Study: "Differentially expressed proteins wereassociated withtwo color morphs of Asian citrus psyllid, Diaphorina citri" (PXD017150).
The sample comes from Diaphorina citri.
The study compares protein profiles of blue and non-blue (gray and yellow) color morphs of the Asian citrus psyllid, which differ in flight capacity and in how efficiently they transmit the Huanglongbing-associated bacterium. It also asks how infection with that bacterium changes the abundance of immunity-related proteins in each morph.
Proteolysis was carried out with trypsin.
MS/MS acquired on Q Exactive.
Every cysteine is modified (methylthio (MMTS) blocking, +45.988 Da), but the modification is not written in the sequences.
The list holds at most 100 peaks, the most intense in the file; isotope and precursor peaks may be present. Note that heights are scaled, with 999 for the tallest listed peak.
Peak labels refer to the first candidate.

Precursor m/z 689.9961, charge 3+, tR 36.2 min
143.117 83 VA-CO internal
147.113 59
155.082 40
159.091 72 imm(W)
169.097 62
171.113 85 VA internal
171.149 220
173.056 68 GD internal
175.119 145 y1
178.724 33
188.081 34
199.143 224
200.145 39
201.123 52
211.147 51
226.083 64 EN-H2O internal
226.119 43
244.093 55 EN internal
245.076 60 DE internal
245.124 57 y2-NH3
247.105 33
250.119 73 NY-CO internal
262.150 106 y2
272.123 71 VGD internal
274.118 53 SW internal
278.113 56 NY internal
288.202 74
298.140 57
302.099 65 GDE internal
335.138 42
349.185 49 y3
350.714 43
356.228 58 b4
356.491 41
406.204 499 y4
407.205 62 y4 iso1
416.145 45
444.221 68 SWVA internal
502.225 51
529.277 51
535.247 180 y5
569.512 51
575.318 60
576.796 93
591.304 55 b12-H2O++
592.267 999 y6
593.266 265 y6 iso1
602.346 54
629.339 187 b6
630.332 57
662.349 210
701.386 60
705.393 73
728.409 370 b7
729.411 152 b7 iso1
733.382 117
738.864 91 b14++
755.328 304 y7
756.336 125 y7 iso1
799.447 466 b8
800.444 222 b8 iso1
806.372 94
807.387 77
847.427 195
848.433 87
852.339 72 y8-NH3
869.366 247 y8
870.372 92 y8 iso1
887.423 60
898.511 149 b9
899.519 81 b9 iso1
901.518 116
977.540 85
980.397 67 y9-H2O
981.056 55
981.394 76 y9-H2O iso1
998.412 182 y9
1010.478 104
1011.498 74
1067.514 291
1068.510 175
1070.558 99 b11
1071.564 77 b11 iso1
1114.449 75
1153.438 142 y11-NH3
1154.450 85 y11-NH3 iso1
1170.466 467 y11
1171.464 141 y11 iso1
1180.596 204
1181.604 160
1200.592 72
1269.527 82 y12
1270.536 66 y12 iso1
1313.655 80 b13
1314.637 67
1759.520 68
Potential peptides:
#1 KAGVSWVAVGDENYGEGSSR, very strong
Backbone bonds with an ion: 14 of 19; Order taken from the database: K1-V4, S5-W6, G10-D11